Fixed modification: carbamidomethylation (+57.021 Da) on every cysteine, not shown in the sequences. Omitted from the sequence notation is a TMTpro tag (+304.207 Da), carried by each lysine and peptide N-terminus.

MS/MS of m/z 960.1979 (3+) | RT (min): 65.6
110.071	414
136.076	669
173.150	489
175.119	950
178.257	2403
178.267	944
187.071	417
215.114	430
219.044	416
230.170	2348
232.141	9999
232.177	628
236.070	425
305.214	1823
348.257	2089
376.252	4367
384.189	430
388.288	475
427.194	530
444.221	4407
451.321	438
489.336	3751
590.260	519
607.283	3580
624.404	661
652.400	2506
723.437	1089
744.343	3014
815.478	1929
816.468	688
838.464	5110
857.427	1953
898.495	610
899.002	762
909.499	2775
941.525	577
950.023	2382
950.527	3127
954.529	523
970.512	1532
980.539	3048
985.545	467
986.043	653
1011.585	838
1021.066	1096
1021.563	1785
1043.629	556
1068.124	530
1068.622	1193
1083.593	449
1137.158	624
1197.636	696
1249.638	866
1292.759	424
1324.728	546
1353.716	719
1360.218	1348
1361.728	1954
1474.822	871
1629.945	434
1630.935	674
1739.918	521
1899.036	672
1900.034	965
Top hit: ALYADAAPGDKNLLLHYPDGR (prob. 99%)
PTMs: only the fixed ones
Precursor mass error: +2.9 ppm
Explained intensity: 81%
Backbone bonds with an ion: 17 of 20
Source protein: Isoform 2 of Sarcalumenin (Srl, Q7TQ48-1)
Organism: Mus musculus
Precursor neutral mass: 2877.572 Da
Identified fragments:
110.071 → immonium H
136.076 → immonium Y
175.119 → y1
187.071 → int(AD)
215.114 → y2-NH3
232.141 → y2
305.214 → whole tag
348.257 → a1
376.252 → b1
427.194 → y4-NH3
444.221 → y4
489.336 → b2
590.260 → y5-NH3
607.283 → y5
624.404 → a3
652.400 → b3
723.437 → b4
744.343 → y6
815.478 → y11(2+)
838.464 → b5
857.427 → y7
898.495 → b12(2+)
899.002 → b12(2+) isotope
909.499 → b6
950.023 → y14(2+)
950.527 → y14(2+) isotope
954.529 → precursor-NH3(3+)
970.512 → y8
980.539 → b7
985.545 → y15(2+)
986.043 → y15(2+) isotope
1011.585 → b14(2+)
1021.066 → y16(2+)
1021.563 → y16(2+) isotope
1068.124 → b15(2+)
1068.622 → b15(2+) isotope
1083.593 → y9
1197.636 → y10
1249.638 → b10
1629.945 → y11
1630.935 → y11 isotope
1899.036 → y14
1900.034 → y14 isotope

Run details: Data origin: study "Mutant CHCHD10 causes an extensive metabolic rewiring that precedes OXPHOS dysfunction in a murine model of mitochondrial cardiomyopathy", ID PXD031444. Sample species: Mus musculus. The sample: material: heart. The digest was prepared with trypsin. MS/MS on Orbitrap Fusion Lumos, fragmentation by HCD.